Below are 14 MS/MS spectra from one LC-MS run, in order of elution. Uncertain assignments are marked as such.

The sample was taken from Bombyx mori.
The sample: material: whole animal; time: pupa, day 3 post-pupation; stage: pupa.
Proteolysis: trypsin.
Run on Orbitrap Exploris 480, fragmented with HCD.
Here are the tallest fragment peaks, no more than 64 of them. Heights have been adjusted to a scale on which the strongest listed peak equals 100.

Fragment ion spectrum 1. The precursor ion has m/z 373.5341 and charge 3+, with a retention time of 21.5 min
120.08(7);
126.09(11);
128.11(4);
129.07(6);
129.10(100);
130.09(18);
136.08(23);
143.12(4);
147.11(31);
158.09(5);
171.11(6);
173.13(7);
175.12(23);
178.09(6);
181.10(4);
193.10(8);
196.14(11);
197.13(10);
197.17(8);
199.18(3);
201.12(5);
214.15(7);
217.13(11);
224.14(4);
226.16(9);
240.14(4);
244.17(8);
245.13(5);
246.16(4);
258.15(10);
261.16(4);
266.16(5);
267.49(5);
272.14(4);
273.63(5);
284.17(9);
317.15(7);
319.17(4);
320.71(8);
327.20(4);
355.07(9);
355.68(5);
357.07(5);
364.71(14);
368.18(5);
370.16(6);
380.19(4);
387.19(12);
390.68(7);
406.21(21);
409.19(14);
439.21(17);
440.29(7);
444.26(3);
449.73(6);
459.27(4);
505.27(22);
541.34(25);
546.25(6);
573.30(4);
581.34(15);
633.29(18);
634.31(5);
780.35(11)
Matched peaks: 175.12: y1 +R; 272.14: y2 +D[Dehydrated]; 409.19: y3 +H; 546.25: y4 +H; 273.63: y4^2; 633.29: y5 +S; 317.15: y5^2; 780.35: y6 +F; 390.68: y6^2; 439.21: y7^2 +P; 158.09: y1-NH3; 120.08: imm F
Candidate: KIPFSHHD[Dehydrated]R [0.90]
Chemical formula: C51H75N17O12 | Calculated monoisotopic mass: 1117.5781 Da | Explained intensity: 19% | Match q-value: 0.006 | Observed mass: 1117.580 Da

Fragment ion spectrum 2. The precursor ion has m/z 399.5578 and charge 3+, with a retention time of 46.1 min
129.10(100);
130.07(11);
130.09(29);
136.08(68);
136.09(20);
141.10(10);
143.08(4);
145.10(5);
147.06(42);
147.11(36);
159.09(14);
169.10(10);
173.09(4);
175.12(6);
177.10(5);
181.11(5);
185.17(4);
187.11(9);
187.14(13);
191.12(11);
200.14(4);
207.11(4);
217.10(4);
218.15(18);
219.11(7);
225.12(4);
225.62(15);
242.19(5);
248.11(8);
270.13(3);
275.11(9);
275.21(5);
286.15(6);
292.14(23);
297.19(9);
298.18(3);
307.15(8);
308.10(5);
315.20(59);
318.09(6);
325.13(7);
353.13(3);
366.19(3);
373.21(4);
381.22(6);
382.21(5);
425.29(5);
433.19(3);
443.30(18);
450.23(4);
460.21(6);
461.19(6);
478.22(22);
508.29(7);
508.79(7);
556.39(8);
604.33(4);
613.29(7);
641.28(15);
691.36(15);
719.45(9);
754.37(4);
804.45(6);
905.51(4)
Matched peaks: 147.11: y1 +K; 218.15: y2 +A; 315.20: y3 +P; 443.30: y4 +K; 556.39: y5 +L; 719.45: y6 +Y; 292.14: b2 +[Delta:H(2)C(2)]-HQ; 478.22: b3 +W; 641.28: b4 +Y; 754.37: b5 +L; 129.10: y1-H2O; 130.09: y1-NH3; 200.14: y2-H2O; 297.19: y3-H2O; 298.18: y3-NH3; 425.29: y4-H2O; 508.79: y8-NH3^2; 275.11: b2-NH3; 460.21: b3-H2O; 461.19: b3-NH3; 136.09: a1; 450.23: a3; 613.29: a4; 141.10: internal-PA-CO; 169.10: internal-PA; 242.19: internal-LK; 136.08: imm Y; 159.09: imm W
Candidate: [Delta:H(2)C(2)]-HQWYLKPAK [0.85]
Calculated monoisotopic mass: 1195.6502 Da | Explained intensity: 67% | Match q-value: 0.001 | Observed mass: 1195.652 Da

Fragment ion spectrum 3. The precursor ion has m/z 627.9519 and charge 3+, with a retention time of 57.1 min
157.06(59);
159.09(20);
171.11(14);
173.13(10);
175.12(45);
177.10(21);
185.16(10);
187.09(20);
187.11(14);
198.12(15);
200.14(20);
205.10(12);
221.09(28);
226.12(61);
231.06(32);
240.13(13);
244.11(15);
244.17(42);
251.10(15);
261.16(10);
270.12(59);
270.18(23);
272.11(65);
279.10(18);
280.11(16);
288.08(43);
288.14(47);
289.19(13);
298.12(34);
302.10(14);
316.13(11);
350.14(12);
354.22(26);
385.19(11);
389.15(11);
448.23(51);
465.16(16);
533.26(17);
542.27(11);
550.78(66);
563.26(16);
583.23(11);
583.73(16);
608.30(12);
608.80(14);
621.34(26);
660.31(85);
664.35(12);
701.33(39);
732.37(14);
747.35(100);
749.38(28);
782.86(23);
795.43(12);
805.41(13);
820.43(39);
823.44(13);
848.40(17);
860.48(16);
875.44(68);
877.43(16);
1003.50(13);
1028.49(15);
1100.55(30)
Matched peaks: 175.12: y1 +R; 448.23: y3 +LC[Carbamidomethyl]; 563.26: y4 +D; 660.31: y5 +P; 747.35: y6 +S; 875.44: y7 +K; 1003.50: y8 +Q; 1100.55: y9 +P; 550.78: y9^2; 608.30: y10^2 +D; 701.33: y12^2 +GE; 782.86: y13^2 +Y; 316.13: b2 +EW; 542.27: y9-NH3^2; 298.12: b2-H2O; 288.14: a2; 302.10: internal-GED; 350.14: internal-YGE; 354.22: internal-PQK; 465.16: internal-YGED; 159.09: imm W; 608.80: y10^2 iso1
Candidate: EWYGEDPQKSPDLC[Carbamidomethyl]R at M+2 [0.99]
Chemical formula: C81H118N22O28S | Calculated monoisotopic mass: 1878.8207 Da | Explained intensity: 45% | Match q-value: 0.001 | Species: Bombyx mori | Observed mass: 1880.834 Da (M+2 peak)

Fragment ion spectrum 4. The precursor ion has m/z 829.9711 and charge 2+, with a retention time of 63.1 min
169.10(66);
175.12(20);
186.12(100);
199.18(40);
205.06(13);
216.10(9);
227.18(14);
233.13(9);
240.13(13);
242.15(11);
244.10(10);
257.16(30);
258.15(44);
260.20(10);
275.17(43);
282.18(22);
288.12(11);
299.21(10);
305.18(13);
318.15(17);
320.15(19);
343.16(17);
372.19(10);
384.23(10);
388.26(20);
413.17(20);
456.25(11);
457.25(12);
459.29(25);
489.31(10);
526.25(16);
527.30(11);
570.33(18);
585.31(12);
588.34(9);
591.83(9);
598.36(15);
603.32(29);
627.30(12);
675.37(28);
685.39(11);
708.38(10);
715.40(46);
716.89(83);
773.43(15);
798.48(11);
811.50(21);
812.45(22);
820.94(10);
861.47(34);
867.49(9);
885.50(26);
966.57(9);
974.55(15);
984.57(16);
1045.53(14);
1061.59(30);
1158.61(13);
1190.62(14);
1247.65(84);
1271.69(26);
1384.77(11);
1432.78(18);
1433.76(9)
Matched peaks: 275.17: y2 +QK; 388.26: y3 +I; 459.29: y4 +A; 588.34: y5 +E; 675.37: y6 +S; 861.47: y8 +SV; 974.55: y9 +L; 1061.59: y10 +S; 1190.62: y11 +E; 1247.65: y12 +G; 1432.78: y13 +K[Carbamidomethyl]; 716.89: y13^2; 773.43: y14^2 +L; 227.18: b2 +LL; 598.36: b5 +K[Carbamidomethyl]GE; 685.39: b6 +S; 798.48: b7 +L; 885.50: b8 +S; 984.57: b9 +V; 1271.69: b12 +SEA; 1384.77: b13 +I; 257.16: y2-H2O; 258.15: y2-NH3; 570.33: y5-H2O; 708.38: y13-NH3^2; 867.49: b8-H2O; 966.57: b9-H2O; 527.30: b10-H2O^2; 591.83: b11-H2O^2; 199.18: a2; 242.15: internal-IQ; 288.12: internal-SEA; 299.21: internal-LK[Carbamidomethyl]; 372.19: internal-K[Carbamidomethyl]GE
Candidate: LLK[Carbamidomethyl]GESLSVSEAIQK [0.90]
Chemical formula: C72H127N19O25 | Calculated monoisotopic mass: 1657.9251 Da | Explained intensity: 56% | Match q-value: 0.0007 | Observed mass: 1657.928 Da

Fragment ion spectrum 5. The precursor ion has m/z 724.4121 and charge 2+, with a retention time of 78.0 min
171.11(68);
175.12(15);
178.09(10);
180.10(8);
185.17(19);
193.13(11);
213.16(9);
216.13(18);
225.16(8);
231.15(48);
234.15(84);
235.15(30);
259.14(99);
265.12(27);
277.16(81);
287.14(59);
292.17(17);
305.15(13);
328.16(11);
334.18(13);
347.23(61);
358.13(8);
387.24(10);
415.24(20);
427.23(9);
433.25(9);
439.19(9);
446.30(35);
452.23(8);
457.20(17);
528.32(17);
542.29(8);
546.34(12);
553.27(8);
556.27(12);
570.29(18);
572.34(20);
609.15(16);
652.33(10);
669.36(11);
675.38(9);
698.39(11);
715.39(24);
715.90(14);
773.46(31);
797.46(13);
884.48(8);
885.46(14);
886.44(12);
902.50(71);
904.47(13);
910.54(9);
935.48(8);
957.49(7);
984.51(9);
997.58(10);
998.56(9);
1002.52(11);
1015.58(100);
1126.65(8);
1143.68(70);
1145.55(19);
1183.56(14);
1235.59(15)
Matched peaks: 234.15: y2 +SK; 347.23: y3 +L; 446.30: y4 +V; 773.46: y7 +NNV; 902.50: y8 +E; 1015.58: y9 +L; 1143.68: y10 +K; 572.34: y10^2; 305.15: b2 +[Acetyl]-VY; 433.25: b3 +K; 546.34: b4 +L; 452.23: b7^2 +ENN; 1002.52: b8 +V; 216.13: y2-H2O; 884.48: y8-H2O; 997.58: y9-H2O; 998.56: y9-NH3; 1126.65: y10-NH3; 287.14: b2-H2O; 415.24: b3-H2O; 528.32: b4-H2O; 886.44: b7-NH3; 984.51: b8-H2O; 542.29: b9-H2O^2; 277.16: a2; 715.90: precursor-NH3^2; 185.17: internal-VL-CO; 213.16: internal-VL; 292.17: internal-YK; 358.13: internal-ENN; 427.23: internal-NNVV; 457.20: internal-ENNV
Candidate: [Acetyl]-VYKLENNVVLSK [0.50]
Observed mass: 1446.810 Da

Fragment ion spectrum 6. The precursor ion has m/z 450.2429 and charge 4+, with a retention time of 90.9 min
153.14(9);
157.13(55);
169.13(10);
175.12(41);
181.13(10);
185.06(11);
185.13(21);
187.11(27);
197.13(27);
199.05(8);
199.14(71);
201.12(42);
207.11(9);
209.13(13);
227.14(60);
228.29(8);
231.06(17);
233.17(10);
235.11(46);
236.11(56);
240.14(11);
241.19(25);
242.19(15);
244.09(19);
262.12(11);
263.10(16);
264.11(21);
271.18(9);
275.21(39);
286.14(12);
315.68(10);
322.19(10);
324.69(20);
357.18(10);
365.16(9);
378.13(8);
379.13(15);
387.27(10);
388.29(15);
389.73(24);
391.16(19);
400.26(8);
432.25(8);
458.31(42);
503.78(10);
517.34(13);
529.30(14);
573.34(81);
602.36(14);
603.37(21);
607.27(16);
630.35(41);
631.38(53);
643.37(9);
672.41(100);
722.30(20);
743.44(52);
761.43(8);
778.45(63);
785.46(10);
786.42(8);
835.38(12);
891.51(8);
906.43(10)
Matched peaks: 275.21: y2 +KK; 388.29: y3 +I; 517.34: y4 +E; 631.38: y5 +N; 778.45: y6 +F; 389.73: y6^2; 503.78: y8^2 +DL; 185.13: b2 +AL; 529.30: b5 +KES; 906.43: b8 +FDD; 761.43: y6-NH3; 157.13: a2; 357.18: internal-NEI; 378.13: internal-FDD; 391.16: internal-FNE
Candidate: ALKESFDDLFNEIKK at M+1 [0.99]
Chemical formula: C82H129N19O26 | Calculated monoisotopic mass: 1795.9356 Da | Explained intensity: 24% | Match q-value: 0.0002 | Observed mass: 1796.942 Da (M+1 peak)

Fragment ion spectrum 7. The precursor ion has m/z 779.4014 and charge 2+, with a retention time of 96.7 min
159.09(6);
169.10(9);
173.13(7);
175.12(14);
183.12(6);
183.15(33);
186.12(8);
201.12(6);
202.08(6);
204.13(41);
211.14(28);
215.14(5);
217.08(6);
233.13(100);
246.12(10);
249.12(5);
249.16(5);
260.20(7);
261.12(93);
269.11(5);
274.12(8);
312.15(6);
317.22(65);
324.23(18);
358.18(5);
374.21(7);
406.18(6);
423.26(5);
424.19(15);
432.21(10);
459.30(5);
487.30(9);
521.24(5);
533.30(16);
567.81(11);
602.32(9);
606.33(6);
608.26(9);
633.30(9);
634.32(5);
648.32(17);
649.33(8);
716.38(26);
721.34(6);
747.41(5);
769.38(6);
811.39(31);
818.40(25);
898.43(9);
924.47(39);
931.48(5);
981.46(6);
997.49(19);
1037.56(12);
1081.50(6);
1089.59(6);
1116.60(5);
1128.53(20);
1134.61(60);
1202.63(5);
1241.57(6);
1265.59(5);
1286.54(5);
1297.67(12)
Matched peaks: no assignments
Candidate: unidentified
Observed mass: 1556.788 Da

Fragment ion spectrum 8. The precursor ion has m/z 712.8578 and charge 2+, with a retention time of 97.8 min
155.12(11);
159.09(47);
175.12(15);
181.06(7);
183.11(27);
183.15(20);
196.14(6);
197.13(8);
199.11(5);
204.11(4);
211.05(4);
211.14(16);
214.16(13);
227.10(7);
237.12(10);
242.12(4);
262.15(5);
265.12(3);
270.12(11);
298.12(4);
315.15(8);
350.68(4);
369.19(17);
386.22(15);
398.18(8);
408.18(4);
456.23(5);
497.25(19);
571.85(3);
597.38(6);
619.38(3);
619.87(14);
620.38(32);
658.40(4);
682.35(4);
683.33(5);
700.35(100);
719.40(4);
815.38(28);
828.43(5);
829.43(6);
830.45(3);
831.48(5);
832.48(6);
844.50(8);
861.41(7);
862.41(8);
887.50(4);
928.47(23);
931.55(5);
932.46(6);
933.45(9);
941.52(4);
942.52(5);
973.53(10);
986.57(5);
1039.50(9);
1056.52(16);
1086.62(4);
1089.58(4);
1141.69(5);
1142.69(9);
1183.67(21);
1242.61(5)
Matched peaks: 175.12: y1 +R; 262.15: y2 +S; 456.23: y4 +GH; 700.35: y6 +PF; 350.68: y6^2; 815.38: y7 +D; 928.47: y8 +I; 1056.52: y9 +Q; 1242.61: y10 +W; 183.11: b2 +[Delta:H(2)C(2)]-VG; 369.19: b3 +W; 497.25: b4 +Q; 682.35: y6-H2O; 683.33: y6-NH3; 1039.50: y9-NH3; 155.12: a2; 315.15: internal-WQ; 159.09: imm W
Candidate: [Delta:H(2)C(2)]-VGWQIDPFGHSR [0.90]
Calculated monoisotopic mass: 1423.6997 Da | Explained intensity: 49% | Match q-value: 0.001 | Observed mass: 1423.701 Da

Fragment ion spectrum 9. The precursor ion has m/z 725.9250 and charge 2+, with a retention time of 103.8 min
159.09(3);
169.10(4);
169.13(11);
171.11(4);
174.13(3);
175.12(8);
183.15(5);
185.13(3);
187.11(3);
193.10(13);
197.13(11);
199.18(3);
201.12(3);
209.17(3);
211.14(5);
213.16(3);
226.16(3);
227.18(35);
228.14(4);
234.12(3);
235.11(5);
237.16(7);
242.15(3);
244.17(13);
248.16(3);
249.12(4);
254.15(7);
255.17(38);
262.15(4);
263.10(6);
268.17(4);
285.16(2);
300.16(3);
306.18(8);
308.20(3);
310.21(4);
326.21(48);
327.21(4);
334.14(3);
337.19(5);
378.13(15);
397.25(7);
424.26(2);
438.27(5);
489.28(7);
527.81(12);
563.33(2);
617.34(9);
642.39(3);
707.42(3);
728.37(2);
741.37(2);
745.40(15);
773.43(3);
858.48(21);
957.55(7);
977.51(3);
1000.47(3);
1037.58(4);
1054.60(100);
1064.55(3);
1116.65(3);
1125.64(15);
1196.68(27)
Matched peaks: 175.12: y1 +R; 262.15: y2 +S; 489.28: y5 +GAV; 617.34: y6 +Q; 745.40: y7 +Q; 858.48: y8 +L; 957.55: y9 +V; 1054.60: y10 +P; 527.81: y10^2; 1125.64: y11 +A; 563.33: y11^2; 1196.68: y12 +A; 255.17: b2 +[Acetyl]-VL; 326.21: b3 +A; 397.25: b4 +A; 728.37: y7-NH3; 1037.58: y10-NH3; 237.16: b2-H2O; 308.20: b3-H2O; 227.18: a2; 169.10: internal-AP; 169.13: internal-PV-CO; 171.11: internal-AV; 185.13: internal-LA; 187.11: internal-VS; 197.13: internal-PV; 213.16: internal-VL; 228.14: internal-GAV; 242.15: internal-LQ; 268.17: internal-APV; 310.21: internal-PVL; 438.27: internal-PVLQ
Candidate: [Acetyl]-VLAAPVLQQGAVSR [0.80]
Observed mass: 1449.835 Da

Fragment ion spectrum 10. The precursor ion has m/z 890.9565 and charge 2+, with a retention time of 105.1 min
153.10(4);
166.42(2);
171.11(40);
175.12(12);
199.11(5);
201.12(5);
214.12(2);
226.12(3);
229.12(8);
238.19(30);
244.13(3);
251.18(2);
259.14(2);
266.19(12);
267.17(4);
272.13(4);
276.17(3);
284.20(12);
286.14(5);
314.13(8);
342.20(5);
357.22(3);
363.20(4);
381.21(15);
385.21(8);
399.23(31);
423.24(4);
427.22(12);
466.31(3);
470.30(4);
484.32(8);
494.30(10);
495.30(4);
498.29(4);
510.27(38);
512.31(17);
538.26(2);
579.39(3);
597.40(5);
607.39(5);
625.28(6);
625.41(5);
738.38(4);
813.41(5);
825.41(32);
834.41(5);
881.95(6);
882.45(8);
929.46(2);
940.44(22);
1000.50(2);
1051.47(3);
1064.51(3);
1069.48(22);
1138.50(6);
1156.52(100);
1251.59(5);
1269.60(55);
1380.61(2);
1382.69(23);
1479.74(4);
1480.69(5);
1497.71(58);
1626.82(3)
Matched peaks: 175.12: y1 +R; 276.17: y2 +T; 423.24: y3 +F; 510.27: y4 +S; 738.38: y6 +LD; 825.41: y7 +S; 940.44: y8 +D; 1069.48: y9 +E; 1156.52: y10 +S; 1269.60: y11 +L; 1382.69: y12 +L; 1497.71: y13 +D; 813.41: y14^2 +K; 284.20: b2 +[Acetyl]-IK; 399.23: b3 +D; 512.31: b4 +L; 259.14: y2-NH3; 1051.47: y9-H2O; 1138.50: y10-H2O; 1251.59: y11-H2O; 1480.69: y13-NH3; 266.19: b2-H2O; 267.17: b2-NH3; 381.21: b3-H2O; 494.30: b4-H2O; 607.39: b5-H2O; 484.32: a4; 881.95: precursor-H2O^2; 882.45: precursor-NH3^2; 201.12: internal-LS; 229.12: internal-DL; 244.13: internal-KD; 342.20: internal-DLL; 357.22: internal-KDL; 470.30: internal-KDLL
Candidate: [Acetyl]-IKDLLSEDSLDSFTR [0.60] or IK[Acetyl]DLLSEDSLDSFTR [0.25]
Species: Bombyx mori | Observed mass: 1779.898 Da

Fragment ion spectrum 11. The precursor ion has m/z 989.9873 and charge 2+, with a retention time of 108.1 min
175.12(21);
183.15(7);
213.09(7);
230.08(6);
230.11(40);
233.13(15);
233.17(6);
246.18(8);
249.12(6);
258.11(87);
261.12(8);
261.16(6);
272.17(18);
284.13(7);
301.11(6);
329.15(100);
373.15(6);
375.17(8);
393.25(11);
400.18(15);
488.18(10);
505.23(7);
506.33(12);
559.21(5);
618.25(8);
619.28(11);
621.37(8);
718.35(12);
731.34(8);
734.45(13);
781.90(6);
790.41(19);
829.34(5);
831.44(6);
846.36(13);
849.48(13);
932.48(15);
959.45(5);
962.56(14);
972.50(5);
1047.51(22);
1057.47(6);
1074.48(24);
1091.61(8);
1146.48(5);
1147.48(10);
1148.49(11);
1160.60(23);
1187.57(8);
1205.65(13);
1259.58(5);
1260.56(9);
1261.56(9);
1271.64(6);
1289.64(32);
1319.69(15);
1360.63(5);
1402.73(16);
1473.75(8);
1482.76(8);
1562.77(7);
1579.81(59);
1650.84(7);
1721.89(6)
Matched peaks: 246.18: y2 +VK; 393.25: y3 +F; 506.33: y4 +I; 621.37: y5 +D; 734.45: y6 +L; 849.48: y7 +D; 962.56: y8 +L; 1091.61: y9 +E; 1205.65: y10 +N; 1319.69: y11 +N; 1482.76: y12 +Y; 1579.81: y13 +P; 790.41: y13^2; 1650.84: y14 +A; 1721.89: y15 +A; 258.11: b2 +[Carbamidomethyl]-AE; 329.15: b3 +A; 400.18: b4 +A; 1562.77: y13-NH3; 781.90: y13-NH3^2; 230.11: a2; 233.13: internal-PY-CO; 233.17: internal-IF-CO; 261.12: internal-PY; 261.16: internal-IF; 375.17: internal-PYN; 731.34: internal-PYNNEL
Candidate: [Carbamidomethyl]-AEAAPYNNELDLDIFVK [0.35]
Observed mass: 1977.960 Da

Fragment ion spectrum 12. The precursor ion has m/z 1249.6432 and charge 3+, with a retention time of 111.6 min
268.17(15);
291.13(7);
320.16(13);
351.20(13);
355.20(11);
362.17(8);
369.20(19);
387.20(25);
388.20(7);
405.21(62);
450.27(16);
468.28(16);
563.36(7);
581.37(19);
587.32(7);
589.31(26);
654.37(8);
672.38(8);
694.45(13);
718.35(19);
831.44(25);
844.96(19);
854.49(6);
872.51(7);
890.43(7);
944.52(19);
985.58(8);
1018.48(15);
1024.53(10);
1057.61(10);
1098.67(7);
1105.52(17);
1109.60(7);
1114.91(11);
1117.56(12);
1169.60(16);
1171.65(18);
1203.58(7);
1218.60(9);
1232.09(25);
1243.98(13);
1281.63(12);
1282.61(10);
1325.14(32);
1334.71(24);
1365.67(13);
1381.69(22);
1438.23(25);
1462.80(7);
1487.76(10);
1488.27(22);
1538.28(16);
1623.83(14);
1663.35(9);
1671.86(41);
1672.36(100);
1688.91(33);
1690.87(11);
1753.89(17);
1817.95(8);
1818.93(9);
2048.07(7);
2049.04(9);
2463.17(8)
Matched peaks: 589.31: y5; 718.35: y6 +E; 831.44: y7 +L; 944.52: y8 +L; 1057.61: y9 +L; 1171.65: y10 +N; 1334.71: y11 +Y; 1462.80: y12 +K; 1688.91: y14 +PE; 844.96: y14^2; 1817.95: y15 +E; 1024.53: y17^2 +TE; 1117.56: y19^2 +AD; 1203.58: y21^2 +GD; 2463.17: y22 +G; 1232.09: y22^2; 1281.63: y23^2 +V; 1325.14: y24^2 +S; 1381.69: y25^2 +L; 1438.23: y26^2 +L; 1487.76: y27^2 +V; 1538.28: y28^2 +T; 1671.86: y31^2 +PGL; 1114.91: y31^3; 405.21: b3 +[Acetyl]-AKY; 672.38: b6 +PGL; 985.58: b9 +TVL; 1098.67: b10 +L; 1663.35: y31-NH3^2; 387.20: b3-H2O; 654.37: b6-H2O; 854.49: b8-H2O; 1243.98: precursor-NH3^3; 268.17: internal-PGL; 355.20: internal-PEK; 468.28: internal-PGLTV; 581.37: internal-PGLTVL; 1488.27: y27^2 iso1; 1672.36: y31^2 iso1
Candidate: [Acetyl]-AKYPGLTVLLSVGGDADTEEPEKYNLLLESQQAR [0.50] or AK[Acetyl]YPGLTVLLSVGGDADTEEPEKYNLLLESQQAR [0.35]
Observed mass: 3745.908 Da

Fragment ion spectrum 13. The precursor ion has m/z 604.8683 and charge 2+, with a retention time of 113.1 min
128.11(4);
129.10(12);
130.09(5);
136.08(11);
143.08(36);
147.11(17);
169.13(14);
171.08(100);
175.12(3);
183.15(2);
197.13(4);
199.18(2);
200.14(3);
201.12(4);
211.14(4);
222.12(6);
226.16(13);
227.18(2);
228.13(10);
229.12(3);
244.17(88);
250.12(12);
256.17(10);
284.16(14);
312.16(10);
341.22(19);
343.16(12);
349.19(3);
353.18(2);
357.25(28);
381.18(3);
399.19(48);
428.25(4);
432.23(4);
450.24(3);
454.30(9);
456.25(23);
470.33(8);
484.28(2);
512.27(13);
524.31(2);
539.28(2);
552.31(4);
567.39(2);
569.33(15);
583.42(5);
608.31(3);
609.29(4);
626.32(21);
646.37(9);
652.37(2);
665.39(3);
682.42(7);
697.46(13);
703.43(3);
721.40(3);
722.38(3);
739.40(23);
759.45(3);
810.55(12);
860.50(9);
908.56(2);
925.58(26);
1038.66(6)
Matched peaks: 147.11: y1 +K; 244.17: y2 +P; 357.25: y3 +L; 470.33: y4 +I; 583.42: y5 +I; 697.46: y6 +N; 810.55: y7 +L; 925.58: y8 +D; 1038.66: y9 +L; 171.08: b2 +[Delta:H(2)C(2)]-SG; 284.16: b3 +L; 399.19: b4 +D; 512.27: b5 +L; 626.32: b6 +N; 739.40: b7 +I; 129.10: y1-H2O; 130.09: y1-NH3; 226.16: y2-H2O; 381.18: b4-H2O; 608.31: b6-H2O; 609.29: b6-NH3; 721.40: b7-H2O; 722.38: b7-NH3; 143.08: a2; 256.17: a3; 484.28: a5; 183.15: internal-LP-CO; 199.18: internal-II-CO; 200.14: internal-LN-CO; 201.12: internal-LD-CO; 211.14: internal-LP; 227.18: internal-II; 228.13: internal-LN; 229.12: internal-LD; 341.22: internal-LNI; 343.16: internal-DLN; 454.30: internal-LNII; 456.25: internal-LDLN
Candidate: [Delta:H(2)C(2)]-SGLDLNIILPK [0.90]
Calculated monoisotopic mass: 1207.7176 Da | Explained intensity: 81% | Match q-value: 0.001 | Species: Bombyx mori | Observed mass: 1207.722 Da

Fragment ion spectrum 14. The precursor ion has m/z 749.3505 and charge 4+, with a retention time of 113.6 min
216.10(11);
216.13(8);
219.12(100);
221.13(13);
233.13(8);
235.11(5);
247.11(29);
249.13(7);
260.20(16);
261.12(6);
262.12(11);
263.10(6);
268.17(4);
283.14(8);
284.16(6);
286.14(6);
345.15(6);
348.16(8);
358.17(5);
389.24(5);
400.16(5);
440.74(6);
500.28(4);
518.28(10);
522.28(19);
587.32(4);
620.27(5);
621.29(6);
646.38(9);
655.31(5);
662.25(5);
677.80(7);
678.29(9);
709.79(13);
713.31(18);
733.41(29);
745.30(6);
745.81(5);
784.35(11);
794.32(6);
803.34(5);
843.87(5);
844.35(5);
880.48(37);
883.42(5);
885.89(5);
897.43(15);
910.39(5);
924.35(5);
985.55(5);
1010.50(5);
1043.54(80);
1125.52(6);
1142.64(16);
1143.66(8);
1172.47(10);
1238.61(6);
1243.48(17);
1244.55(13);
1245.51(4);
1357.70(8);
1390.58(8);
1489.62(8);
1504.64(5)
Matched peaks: 260.20: y2 +LK; 389.24: y3 +E; 518.28: y4 +E; 646.38: y5 +K; 216.13: y5^3; 733.41: y6 +S; 880.48: y7 +F; 440.74: y7^2; 1043.54: y8 +Y; 522.28: y8^2; 1357.70: y11 +NTV; 247.11: b2 +M[Oxidation]V; 348.16: b3 +T; 709.79: b11^2; 1489.62: b12 +A; 745.30: b12^2; 500.28: y4-H2O; 284.16: b3-CH4SO; 219.12: a2; 216.10: internal-NT; 221.13: internal-TF-CO; 235.11: internal-FS; 249.13: internal-TF; 262.12: internal-FN; 263.10: internal-FD; 400.16: internal-FDH
Candidate: M[Oxidation]VTFFDHFDFDAFNTVYFSKEELK at M+1 [0.99]
Chemical formula: C142H193N29O41S | Calculated monoisotopic mass: 2992.3629 Da | Explained intensity: 62% | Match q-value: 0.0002 | Observed mass: 2993.373 Da (M+1 peak)